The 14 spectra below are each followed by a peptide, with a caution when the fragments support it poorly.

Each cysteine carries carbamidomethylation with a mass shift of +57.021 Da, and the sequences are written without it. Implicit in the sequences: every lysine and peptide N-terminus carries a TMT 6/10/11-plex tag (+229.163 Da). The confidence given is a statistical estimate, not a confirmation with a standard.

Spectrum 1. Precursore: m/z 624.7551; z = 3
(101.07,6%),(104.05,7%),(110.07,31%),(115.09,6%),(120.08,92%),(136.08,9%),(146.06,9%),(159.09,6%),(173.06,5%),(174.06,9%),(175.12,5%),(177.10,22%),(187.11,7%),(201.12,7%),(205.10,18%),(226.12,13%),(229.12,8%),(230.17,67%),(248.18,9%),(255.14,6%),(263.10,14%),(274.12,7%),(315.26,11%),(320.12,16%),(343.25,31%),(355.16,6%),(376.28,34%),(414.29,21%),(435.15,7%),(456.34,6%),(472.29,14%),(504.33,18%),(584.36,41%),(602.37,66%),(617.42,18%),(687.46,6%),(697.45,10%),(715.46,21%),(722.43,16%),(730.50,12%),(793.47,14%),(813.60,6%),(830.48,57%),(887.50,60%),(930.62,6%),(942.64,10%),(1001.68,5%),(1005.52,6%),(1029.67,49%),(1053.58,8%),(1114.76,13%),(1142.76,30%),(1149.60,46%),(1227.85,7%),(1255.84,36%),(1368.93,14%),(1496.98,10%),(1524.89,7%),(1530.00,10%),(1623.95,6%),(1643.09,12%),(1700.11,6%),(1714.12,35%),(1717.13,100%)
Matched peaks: 376.28 y1+ +K, 504.33 y2+ +Q, 617.42 y3+ +L, 730.50 y4+ +L, 930.62 y6+ +SL, 1530.00 y9+ +LKE, 343.25 b1+ +L, 456.34 b2+ +L, 813.60 b3+ +K, 942.64 b4+ +E, 1029.67 b5+ +S, 1142.76 b6+ +L, 1255.84 b7+ +L, 1368.93 b8+ +L, 1496.98 b9+ +Q, 315.26 a1+, 1001.68 a5+, 1114.76 a6+, 1227.85 a7+, 101.07 imm Q, 230.17 cleaved tag
Best candidate: LLKESLLLQK
Certainty: 99%
Mods: only the fixed ones; Bonds covered: 9 of 9; Protein: Spectrin alpha chain, erythrocytic 1 (SPTA1, P02549); Protein positions: 577-586; Precursor neutral mass: 1871.243 Da; Order not shown by the fragments: none

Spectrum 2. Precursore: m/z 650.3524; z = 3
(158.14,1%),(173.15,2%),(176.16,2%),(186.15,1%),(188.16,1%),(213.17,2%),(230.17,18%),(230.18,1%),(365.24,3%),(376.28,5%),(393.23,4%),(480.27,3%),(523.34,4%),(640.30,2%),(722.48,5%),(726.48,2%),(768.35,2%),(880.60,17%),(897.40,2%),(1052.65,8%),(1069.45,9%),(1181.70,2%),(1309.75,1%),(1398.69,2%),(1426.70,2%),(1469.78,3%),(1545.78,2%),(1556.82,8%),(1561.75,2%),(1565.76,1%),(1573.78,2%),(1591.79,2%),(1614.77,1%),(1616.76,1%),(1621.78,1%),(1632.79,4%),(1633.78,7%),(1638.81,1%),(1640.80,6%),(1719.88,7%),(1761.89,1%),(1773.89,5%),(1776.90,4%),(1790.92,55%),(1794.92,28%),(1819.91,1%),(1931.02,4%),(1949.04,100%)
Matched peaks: 376.28 y1+ +K, 523.34 y2+ +F, 880.60 y3+ +K, 1052.65 y5+ +GD, 1181.70 y6+ +E, 1309.75 y7+ +Q, 1469.78 y8+ +C, 1556.82 y9+ +S, 393.23 b1+ +Y, 480.27 b2+ +S, 640.30 b3+ +C, 768.35 b4+ +Q, 897.40 b5+ +E, 1069.45 b7+ +GD, 1426.70 b8+ +K, 1573.78 b9+ +F, 365.24 a1+, 1545.78 a9+, 1949.04 precursor+, 230.17 cleaved tag
Best candidate: YSCQEGDKFK
Certainty: 99%
Mods: only the fixed ones; Bonds covered: 8 of 9; Protein: Protein S100-A2 (S100A2, P29034); Protein positions: 20-29; Precursor neutral mass: 1948.035 Da; Order not shown by the fragments: G6-D7

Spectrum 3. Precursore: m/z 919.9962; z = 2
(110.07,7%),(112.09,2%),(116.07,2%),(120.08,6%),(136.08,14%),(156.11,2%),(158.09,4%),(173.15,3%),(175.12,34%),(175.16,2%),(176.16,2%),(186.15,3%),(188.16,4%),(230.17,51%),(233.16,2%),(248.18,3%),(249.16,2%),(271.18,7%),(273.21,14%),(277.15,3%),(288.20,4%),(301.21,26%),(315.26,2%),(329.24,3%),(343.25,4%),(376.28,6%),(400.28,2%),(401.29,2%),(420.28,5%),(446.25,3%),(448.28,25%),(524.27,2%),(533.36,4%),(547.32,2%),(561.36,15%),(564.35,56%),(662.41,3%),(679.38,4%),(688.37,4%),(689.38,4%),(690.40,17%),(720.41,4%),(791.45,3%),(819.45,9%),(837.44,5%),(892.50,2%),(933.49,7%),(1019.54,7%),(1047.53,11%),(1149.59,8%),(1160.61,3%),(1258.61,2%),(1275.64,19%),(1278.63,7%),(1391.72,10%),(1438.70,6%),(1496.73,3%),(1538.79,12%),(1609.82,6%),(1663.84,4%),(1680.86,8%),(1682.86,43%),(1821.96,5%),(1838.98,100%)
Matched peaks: 175.12 y1+ +R, 288.20 y2+ +I, 401.29 y3+ +I, 564.35 y4+ +Y, 679.38 y5+ +D, 1149.59 y9+, 1278.63 y10+ +E, 1391.72 y11+ +L, 1538.79 y12+ +F, 301.21 b1+ +A, 448.28 b2+ +F, 561.36 b3+ +L, 690.40 b4+ +E, 819.45 b5+ +E, 933.49 b6+ +N, 1047.53 b7+ +N, 1160.61 b8+ +L, 1275.64 b9+ +D, 1438.70 b10+ +Y, 158.09 y1-NH3+, 271.18 y2-NH3+, 547.32 y4-NH3+, 1258.61 b9-NH3+, 273.21 a1+, 420.28 a2+, 533.36 a3+, 662.41 a4+, 791.45 a5+, 1838.98 precursor+, 249.16 int. YI-CO, 277.15 int. YI, 112.09 imm R-NH3, 120.08 imm F, 136.08 imm Y, 230.17 cleaved tag
Best candidate: AFLEENNLDYIIR
Certainty: 99%
Mods: only the fixed ones; Bonds covered: 12 of 12; Protein: Serine/threonine-protein phosphatase 5 (PPP5C, P53041); Protein positions: 413-425; Precursor neutral mass: 1837.978 Da; Order not shown by the fragments: none

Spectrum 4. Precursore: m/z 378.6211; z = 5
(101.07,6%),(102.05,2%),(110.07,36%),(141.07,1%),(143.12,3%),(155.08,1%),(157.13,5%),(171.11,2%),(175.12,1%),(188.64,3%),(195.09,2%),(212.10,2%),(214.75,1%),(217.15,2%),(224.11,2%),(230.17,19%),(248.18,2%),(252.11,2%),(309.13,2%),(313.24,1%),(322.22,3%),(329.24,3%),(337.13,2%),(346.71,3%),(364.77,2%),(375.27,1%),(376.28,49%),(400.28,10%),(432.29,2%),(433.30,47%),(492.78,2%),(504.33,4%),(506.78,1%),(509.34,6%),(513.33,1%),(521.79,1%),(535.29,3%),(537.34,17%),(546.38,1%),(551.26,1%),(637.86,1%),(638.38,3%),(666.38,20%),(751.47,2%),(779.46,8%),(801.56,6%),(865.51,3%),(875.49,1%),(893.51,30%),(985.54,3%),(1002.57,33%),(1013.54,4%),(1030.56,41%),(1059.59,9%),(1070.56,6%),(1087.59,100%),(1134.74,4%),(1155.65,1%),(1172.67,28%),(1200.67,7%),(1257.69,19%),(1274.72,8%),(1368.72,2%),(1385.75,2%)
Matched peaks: 376.28 y1+ +K, 188.64 y1++, 433.30 y2+ +G, 217.15 y2++, 504.33 y3+ +A, 329.24 b1+ +V, 400.28 b2+ +A, 537.34 b3+ +H, 666.38 b4+ +E, 779.46 b5+ +I, 893.51 b6+ +N, 1030.56 b7+ +H, 1087.59 b8+ +G, 1200.67 b9+ +I, 1257.69 b10+ +G, 1385.75 b11+ +Q, 875.49 b6-H2O+, 1013.54 b7-NH3+, 506.78 b7-H2O++, 1070.56 b8-NH3+, 535.29 b8-H2O++, 1368.72 b11-NH3+, 509.34 a3+, 638.38 a4+, 751.47 a5+, 865.51 a6+, 1002.57 a7+, 1059.59 a8+, 1172.67 a9+, 143.12 int. GI-CO, 171.11 int. GI, 195.09 int. HG, 224.11 int. NH-CO, 252.11 int. NH, 309.13 int. NHG, 101.07 imm Q, 102.05 imm E, 110.07 imm H, 230.17 cleaved tag
Best candidate: VAHEINHGIGQAGK
Certainty: 99%
Mods: only the fixed ones; Bonds covered: 13 of 13; Protein: Suprabasin (SBSN, Q6UWP8); Protein positions: 97-110; Precursor neutral mass: 1888.069 Da; Order not shown by the fragments: none

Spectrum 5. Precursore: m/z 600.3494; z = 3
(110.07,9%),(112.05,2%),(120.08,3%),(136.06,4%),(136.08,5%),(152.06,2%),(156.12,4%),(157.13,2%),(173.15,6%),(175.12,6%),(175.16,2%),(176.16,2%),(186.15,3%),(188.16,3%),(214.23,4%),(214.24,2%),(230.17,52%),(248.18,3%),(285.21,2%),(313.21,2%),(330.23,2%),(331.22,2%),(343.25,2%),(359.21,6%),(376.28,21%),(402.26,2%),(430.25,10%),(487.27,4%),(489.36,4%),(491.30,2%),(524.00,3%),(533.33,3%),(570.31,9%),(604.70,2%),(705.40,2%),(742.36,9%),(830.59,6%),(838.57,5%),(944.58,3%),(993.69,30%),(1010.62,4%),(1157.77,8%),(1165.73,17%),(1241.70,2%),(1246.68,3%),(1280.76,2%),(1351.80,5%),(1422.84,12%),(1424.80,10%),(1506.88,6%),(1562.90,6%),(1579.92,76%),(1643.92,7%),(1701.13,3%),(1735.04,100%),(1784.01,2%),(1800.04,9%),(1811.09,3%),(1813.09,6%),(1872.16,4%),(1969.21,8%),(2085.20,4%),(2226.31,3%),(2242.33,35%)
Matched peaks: 376.28 y1+ +K, 489.36 y2+ +L, 1165.73 y6+, 1422.84 y9+ +GAE, 570.31 b4-CH4SO+, 1246.68 b8-CH4SO+, 120.08 imm F, 230.17 cleaved tag
Best candidate: M[Oxidation]GAEGKFDLK
Certainty: 90%
Mods: oxidation on M1; Bonds covered: 4 of 9; Protein: E3 ubiquitin-protein ligase HECTD1 (HECTD1, Q9ULT8); Protein positions: 1324-1333; Precursor neutral mass: 1798.026 Da; Order not shown by the fragments: G2-E4, G5-D8

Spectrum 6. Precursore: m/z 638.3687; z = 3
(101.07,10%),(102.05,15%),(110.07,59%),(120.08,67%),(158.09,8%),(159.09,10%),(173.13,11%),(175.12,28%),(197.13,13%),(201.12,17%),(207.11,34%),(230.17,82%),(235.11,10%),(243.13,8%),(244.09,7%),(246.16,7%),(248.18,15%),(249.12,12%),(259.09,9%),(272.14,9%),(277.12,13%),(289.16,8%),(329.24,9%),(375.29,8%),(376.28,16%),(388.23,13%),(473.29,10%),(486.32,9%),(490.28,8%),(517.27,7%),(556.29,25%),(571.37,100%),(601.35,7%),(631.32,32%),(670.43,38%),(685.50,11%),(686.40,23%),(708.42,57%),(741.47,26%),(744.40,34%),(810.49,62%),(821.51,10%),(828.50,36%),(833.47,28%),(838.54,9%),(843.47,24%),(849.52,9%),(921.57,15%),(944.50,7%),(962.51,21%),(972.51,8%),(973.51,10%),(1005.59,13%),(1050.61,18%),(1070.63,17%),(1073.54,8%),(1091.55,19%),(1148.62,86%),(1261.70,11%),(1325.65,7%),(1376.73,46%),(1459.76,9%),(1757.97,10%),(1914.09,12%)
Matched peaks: 175.12 y1+ +R, 289.16 y2+ +N, 388.23 y3+ +V, 517.27 y4+ +E, 631.32 y5+ +N, 744.40 y6+ +L, 843.47 y7+ +V, 972.51 y8+ +E, 571.37 b3+ +ILD, 670.43 b4+ +V, 741.47 b5+ +A, 828.50 b6+ +S, 1070.63 b8+ +LE, 158.09 y1-NH3+, 272.14 y2-NH3+, 810.49 b6-H2O+, 102.05 imm E, 230.17 cleaved tag
Best candidate: ILDVASLEVLNEVNR
Certainty: 99%
Mods: only the fixed ones; Bonds covered: 12 of 14; Protein: Stalled ribosome sensor GCN1 (GCN1, Q92616); Protein positions: 2635-2649; Precursor neutral mass: 1912.084 Da; Order not shown by the fragments: I1-D3

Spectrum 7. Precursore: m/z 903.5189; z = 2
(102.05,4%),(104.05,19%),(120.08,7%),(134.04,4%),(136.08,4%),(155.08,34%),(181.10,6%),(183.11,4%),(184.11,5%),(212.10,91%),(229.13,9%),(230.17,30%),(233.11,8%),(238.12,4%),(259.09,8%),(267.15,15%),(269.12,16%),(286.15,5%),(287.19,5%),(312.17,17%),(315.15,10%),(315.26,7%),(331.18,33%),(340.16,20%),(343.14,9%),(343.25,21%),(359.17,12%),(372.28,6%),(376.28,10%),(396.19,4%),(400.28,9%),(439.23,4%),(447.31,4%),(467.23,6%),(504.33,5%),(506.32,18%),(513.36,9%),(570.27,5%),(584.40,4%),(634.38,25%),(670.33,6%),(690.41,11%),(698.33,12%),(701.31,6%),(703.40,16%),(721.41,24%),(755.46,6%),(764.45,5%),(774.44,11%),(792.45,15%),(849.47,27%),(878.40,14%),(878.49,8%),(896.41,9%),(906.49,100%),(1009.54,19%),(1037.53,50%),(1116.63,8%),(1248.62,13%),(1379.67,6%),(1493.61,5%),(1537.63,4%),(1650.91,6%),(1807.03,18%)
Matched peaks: 376.28 y1+ +K, 447.31 y2+ +A, 504.33 y3+ +G, 690.41 y4+ +W, 287.19 b1+ +G, 400.28 b2+ +L, 513.36 b3+ +L, 584.40 b4+ +A, 755.46 b6+ +GN, 1116.63 b9+ +VFD, 372.28 a2+, 120.08 imm F, 230.17 cleaved tag
Best candidate: GLLAGNVFDWGAK
Certainty: 90%
Mods: only the fixed ones; Bonds covered: 9 of 12; Protein: 4'-phosphopantetheine phosphatase (PANK4, Q9NVE7); Protein positions: 560-572; Precursor neutral mass: 1805.023 Da; Order not shown by the fragments: G5-N6, V7-D9

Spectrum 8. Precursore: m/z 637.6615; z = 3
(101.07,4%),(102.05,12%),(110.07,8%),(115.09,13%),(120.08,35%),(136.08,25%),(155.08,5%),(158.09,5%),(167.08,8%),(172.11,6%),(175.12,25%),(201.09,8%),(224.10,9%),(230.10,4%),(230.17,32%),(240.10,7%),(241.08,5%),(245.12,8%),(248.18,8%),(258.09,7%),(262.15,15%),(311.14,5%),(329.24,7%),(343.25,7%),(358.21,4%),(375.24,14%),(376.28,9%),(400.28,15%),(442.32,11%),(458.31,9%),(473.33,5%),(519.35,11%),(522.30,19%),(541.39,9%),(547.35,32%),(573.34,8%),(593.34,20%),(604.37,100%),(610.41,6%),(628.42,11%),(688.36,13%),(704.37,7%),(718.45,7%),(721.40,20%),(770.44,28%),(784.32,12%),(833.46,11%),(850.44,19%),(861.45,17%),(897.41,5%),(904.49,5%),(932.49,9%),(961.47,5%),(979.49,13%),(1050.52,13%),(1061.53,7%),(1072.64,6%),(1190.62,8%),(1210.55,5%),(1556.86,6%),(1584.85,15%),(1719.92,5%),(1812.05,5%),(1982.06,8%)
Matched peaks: 175.12 y1+ +R, 262.15 y2+ +S, 375.24 y3+ +L, 522.30 y4+ +F, 593.34 y5+ +A, 721.40 y6+ +Q, 850.44 y7+ +E, 979.49 y8+ +E, 1050.52 y9+ +A, 1210.55 y10+ +C, 343.25 b1+ +L, 400.28 b2+ +G, 547.35 b3+ +F, 604.37 b4+ +G, 861.45 b6+ +PC, 932.49 b7+ +A, 1061.53 b8+ +E, 158.09 y1-NH3+, 245.12 y2-NH3+, 358.21 y3-NH3+, 704.37 y6-NH3+, 961.47 y8-H2O+, 519.35 a3+, 833.46 a6+, 904.49 a7+, 155.08 int. GP, 201.09 int. AE, 230.10 int. PC-CO, 258.09 int. PC, 101.07 imm Q, 102.05 imm E, 120.08 imm F, 230.17 cleaved tag
Best candidate: LGFGPCAEEQAFLSR
Certainty: 99%
Mods: only the fixed ones; Bonds covered: 14 of 14; Protein: Cytosolic phospholipase A2 beta (PLA2G4B, P0C869); Protein positions: 256-270; Precursor neutral mass: 1909.963 Da; Order not shown by the fragments: none

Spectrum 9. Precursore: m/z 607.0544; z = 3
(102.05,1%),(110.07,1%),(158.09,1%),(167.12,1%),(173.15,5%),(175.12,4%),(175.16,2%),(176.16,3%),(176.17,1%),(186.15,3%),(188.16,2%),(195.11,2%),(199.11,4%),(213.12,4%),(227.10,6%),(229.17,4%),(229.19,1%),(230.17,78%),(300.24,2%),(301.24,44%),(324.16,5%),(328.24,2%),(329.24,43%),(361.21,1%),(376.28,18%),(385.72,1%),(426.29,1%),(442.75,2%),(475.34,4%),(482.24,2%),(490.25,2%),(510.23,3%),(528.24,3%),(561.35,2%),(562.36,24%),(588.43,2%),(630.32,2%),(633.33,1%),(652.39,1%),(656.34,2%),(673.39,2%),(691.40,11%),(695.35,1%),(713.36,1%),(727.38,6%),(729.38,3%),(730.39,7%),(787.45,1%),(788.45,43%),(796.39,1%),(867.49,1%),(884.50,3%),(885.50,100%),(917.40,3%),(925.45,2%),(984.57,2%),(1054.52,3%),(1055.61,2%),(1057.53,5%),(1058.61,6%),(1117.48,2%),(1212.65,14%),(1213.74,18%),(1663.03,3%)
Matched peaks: 376.28 y1+ +K, 329.24 b1+ +V, 301.24 a1+, 102.05 imm E, 230.17 cleaved tag
Best candidate: VLEKDSVTLK
Certainty: 60%
Close rivals: another sequence or form, 40%
Precursor neutral mass: 1818.141 Da

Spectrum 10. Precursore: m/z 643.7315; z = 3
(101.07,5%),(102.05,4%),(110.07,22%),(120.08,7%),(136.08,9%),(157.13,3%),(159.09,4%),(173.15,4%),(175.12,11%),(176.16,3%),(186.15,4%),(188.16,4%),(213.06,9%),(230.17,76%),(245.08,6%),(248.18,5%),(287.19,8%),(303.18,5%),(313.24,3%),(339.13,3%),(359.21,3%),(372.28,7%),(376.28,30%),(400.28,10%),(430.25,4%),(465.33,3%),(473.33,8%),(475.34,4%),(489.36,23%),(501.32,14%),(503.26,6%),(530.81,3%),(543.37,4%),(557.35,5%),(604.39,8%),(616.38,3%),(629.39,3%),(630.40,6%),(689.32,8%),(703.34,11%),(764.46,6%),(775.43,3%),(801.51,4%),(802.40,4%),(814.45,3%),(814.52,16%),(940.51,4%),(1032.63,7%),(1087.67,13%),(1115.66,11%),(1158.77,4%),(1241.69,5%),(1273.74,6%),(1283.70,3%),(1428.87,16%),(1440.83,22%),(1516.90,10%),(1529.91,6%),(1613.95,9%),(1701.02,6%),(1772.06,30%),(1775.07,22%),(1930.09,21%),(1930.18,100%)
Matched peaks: 376.28 y1+ +K, 489.36 y2+ +I, 604.39 y3+ +D, 814.52 y5+ +PI, 1428.87 y8+ +PCK, 1529.91 y9+ +T, 287.19 b1+ +G, 400.28 b2+ +I, 501.32 b3+ +T, 1115.66 b6+ +PCK, 1440.83 b9+ +PID, 372.28 a2+, 473.33 a3+, 1087.67 a6+, 940.51 int. PCKPID, 230.17 cleaved tag
Best candidate: GITPCKPIDIK
Certainty: 99%
Mods: only the fixed ones; Bonds covered: 7 of 10; Protein: Dihydroxyacetone phosphate acyltransferase (GNPAT, O15228); Protein positions: 62-72; Precursor neutral mass: 1928.173 Da; Order not shown by the fragments: P4-K6, P7-I8

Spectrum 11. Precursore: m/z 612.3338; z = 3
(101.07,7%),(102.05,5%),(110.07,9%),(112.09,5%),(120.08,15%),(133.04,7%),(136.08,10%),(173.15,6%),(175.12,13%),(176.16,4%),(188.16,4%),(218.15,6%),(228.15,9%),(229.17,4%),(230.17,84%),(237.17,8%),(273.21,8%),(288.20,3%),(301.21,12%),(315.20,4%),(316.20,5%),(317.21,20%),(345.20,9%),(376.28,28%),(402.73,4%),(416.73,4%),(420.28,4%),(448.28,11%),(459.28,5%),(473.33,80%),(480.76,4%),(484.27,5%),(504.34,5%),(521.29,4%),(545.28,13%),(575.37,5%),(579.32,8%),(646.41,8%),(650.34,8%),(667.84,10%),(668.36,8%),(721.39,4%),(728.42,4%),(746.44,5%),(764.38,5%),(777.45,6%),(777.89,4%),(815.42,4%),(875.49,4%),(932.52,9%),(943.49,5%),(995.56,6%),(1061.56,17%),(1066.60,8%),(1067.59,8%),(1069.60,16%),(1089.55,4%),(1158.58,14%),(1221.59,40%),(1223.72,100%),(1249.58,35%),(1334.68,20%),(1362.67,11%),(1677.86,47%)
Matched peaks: 376.28 y1+ +K, 473.33 y2+ +P, 237.17 y2++, 746.44 y4+ +CL, 875.49 y5+ +E, 345.20 b1+ +D, 416.73 b5++, 480.76 b6++ +Q, 1089.55 b7+ +E, 545.28 b7++, 1249.58 b8+ +C, 1362.67 b9+ +L, 484.27 b2-NH3+, 668.36 b4-NH3+, 815.42 b5-NH3+, 943.49 b6-NH3+, 317.21 a1+, 1061.56 a7+, 1221.59 a8+, 1334.68 a9+, 101.07 imm Q, 102.05 imm E, 112.09 imm R-NH3, 120.08 imm F, 133.04 imm C(cam), 230.17 cleaved tag
Best candidate: DRPSFQECLPK
Certainty: 99%
Mods: only the fixed ones; Bonds covered: 7 of 10; Protein: Receptor-interacting serine/threonine-protein kinase 3 (RIPK3, Q9Y572); Protein positions: 272-282; Precursor neutral mass: 1833.980 Da; Order not shown by the fragments: R2-F5

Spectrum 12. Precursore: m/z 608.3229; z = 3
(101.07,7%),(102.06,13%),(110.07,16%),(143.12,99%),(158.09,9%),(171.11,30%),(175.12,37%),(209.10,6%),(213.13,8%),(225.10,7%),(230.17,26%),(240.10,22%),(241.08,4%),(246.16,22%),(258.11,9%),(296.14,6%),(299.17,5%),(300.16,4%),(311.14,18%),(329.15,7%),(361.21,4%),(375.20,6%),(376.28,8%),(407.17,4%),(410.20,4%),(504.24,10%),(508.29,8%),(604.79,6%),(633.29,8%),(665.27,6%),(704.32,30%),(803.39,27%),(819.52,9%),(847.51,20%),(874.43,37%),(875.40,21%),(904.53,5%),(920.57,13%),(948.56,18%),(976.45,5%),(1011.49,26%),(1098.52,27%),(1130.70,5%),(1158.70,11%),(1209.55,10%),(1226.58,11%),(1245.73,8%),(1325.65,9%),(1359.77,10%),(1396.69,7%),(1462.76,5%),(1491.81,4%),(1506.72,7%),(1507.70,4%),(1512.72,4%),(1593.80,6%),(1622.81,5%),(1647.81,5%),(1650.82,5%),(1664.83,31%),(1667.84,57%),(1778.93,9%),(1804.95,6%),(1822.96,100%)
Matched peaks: 175.12 y1+ +R, 665.27 y5+, 875.40 y7+ +PL, 976.45 y8+ +T, 1462.76 y10+ +KE, 361.21 b1+ +M, 847.51 b3+ +KE, 948.56 b4+ +T, 1158.70 b6+ +PL, 1245.73 b7+ +S, 1359.77 b8+ +N, 158.09 y1-NH3+, 819.52 a3+, 920.57 a4+, 1130.70 a6+, 1822.96 precursor+, 102.06 imm E, 230.17 cleaved tag
Best candidate: MKETPLSNCER
Certainty: 99%
Mods: only the fixed ones; Bonds covered: 7 of 10; Protein: Exosome complex component RRP45 (EXOSC9, Q06265); Protein positions: 1-11; Precursor neutral mass: 1821.947 Da; Order not shown by the fragments: K2-E3, P5-L6, C9-E10

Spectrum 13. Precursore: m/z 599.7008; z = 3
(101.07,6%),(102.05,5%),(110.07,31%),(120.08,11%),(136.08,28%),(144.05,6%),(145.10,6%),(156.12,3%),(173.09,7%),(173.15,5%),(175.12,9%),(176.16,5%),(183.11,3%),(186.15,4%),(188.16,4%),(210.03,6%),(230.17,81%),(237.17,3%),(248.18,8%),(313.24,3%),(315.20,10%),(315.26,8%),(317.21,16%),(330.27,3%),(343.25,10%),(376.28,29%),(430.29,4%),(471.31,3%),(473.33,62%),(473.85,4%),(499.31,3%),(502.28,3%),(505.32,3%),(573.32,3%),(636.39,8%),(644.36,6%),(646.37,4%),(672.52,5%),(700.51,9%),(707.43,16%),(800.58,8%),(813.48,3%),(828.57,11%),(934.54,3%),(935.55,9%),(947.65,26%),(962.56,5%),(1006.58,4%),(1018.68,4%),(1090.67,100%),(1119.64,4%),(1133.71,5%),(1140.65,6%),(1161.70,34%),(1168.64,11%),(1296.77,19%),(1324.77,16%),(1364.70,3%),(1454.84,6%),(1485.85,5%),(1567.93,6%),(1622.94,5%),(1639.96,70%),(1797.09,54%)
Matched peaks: 376.28 y1+ +K, 473.33 y2+ +P, 237.17 y2++, 636.39 y3+ +Y, 707.43 y4+ +A, 1454.84 y8+, 343.25 b1+ +L, 700.51 b2+ +K, 828.57 b3+ +Q, 1090.67 b5+ +FD, 1161.70 b6+ +A, 1324.77 b7+ +Y, 315.26 a1+, 672.52 a2+, 800.58 a3+, 1133.71 a6+, 1296.77 a7+, 1797.09 precursor+, 101.07 imm Q, 120.08 imm F, 136.08 imm Y, 230.17 cleaved tag
Best candidate: LKQFDAYPK
Certainty: 99%
Mods: only the fixed ones; Bonds covered: 7 of 8; Protein: Endoplasmic reticulum-Golgi intermediate compartment protein 3 (ERGIC3, Q9Y282); Protein positions: 7-15; Precursor neutral mass: 1796.081 Da; Order not shown by the fragments: F4-D5

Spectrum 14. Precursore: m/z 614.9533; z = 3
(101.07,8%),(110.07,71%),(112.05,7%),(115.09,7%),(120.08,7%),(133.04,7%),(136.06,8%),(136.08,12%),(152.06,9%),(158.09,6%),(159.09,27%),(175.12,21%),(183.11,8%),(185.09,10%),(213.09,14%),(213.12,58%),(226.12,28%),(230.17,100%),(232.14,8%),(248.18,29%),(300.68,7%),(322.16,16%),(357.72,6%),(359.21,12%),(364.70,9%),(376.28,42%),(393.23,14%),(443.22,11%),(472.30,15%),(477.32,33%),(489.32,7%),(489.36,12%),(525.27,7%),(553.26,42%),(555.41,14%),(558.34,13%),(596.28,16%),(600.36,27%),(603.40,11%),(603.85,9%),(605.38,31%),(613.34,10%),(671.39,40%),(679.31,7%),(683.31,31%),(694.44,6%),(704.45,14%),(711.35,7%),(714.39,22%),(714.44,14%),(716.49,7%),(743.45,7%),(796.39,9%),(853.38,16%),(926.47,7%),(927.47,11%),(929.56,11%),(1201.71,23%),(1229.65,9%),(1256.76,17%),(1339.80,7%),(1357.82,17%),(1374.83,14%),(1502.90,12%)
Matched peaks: 175.12 y1+ +R, 232.14 y2+ +G, 393.23 b1+ +Y, 553.26 b2+ +C, 853.38 b4+ +WN, 158.09 y1-NH3+, 613.34 y6-CH4SO+, 714.39 y7-CH4SO+, 926.47 y9-CH4SO+, 525.27 a2+, 711.35 a3+, 101.07 imm Q, 133.04 imm C(cam), 136.08 imm Y, 159.09 imm W, 230.17 cleaved tag
Best candidate: YCWNPDTGQM[Oxidation]LGR
Certainty: 90%
Mods: oxidation on M10; Bonds covered: 5 of 12; Protein: Potassium-transporting ATPase subunit beta (ATP4B, P51164); Protein positions: 20-32; Precursor neutral mass: 1841.838 Da; Order not shown by the fragments: W3-N4, P5-L11

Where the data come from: Sample: Homo sapiens. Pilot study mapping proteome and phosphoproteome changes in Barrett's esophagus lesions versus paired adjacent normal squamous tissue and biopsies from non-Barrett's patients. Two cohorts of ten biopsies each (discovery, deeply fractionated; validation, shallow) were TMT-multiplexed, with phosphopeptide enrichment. Enzymatic digestion was performed using trypsin. Measured on Q Exactive HF-X. Note that fragments of known charge are reported as if singly charged.